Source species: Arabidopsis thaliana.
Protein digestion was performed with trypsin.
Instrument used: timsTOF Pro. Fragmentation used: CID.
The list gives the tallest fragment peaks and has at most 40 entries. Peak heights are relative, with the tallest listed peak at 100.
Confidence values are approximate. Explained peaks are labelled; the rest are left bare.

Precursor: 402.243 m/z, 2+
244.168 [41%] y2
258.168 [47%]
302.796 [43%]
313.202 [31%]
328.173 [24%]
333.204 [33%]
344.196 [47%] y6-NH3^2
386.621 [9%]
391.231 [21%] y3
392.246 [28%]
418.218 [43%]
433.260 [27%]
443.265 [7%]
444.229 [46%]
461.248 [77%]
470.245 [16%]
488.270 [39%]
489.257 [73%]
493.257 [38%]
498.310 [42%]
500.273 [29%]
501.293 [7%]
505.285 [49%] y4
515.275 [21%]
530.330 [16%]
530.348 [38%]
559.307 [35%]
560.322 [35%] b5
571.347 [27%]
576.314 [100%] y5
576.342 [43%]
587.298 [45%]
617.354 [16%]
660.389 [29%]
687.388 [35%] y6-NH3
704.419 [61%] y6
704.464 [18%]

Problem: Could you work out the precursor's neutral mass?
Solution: 802.471 Da = 2 × (m/z − 1.00728).

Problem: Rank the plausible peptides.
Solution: VKANFPK (confident)